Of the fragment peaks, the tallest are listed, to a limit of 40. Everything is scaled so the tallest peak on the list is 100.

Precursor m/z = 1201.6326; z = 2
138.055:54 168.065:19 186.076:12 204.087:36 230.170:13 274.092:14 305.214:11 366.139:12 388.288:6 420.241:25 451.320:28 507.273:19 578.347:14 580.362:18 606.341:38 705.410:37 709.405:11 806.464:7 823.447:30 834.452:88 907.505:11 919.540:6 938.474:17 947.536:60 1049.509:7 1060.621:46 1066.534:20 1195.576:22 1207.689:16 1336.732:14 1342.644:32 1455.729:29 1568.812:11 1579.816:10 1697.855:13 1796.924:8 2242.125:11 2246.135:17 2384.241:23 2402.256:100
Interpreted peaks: y1 +K(+304.21) (451.320) | y2 +E (580.362) | y3 +E (709.405) | y4 +N (823.447) | y5 +D (938.474) | y6 +Q (1066.534) | y7 +E (1195.576) | y8 +F (1342.644) | y9 +L (1455.729) | y10 +I (1568.812) | y11 +E (1697.855) | y12 +V (1796.924) | b1 +(+304.21)-D (420.241) | b2 +S (507.273) | b3 +V (606.341) | b4 +V (705.410) | b5 +E (834.452) | b6 +I (947.536) | b7 +L (1060.621) | b8 +F (1207.689) | b9 +E (1336.732) | b11 +QD (1579.816) | y6-NH3 (1049.509) | a3 (578.347) | a6 (919.540) | precursor (2402.256) | intact tag (305.214)
Top hit: (+304.21)-DSVVEILFEQDNEEK(+304.21) (confidence 0.99)
Chemical formula: C93[13C]14H170N20[15N]4O37
Calculated mass: 2401.2510 Da
Protein match: Actin related protein 10 (Actr10, A0A8I6A8R4)
Order not shown by the fragments: none

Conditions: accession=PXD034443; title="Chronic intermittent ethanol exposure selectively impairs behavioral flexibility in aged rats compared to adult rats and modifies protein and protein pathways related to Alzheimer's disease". The sample was prepared from Rattus norvegicus. Conditions of this sample: material: hippocampus; time: young adult (8 weeks old at start); tmt mix: ethanol gavage and water gavage rats; fraction: 17. The digesting enzyme was trypsin. Analysis was carried out on Q Exactive HF.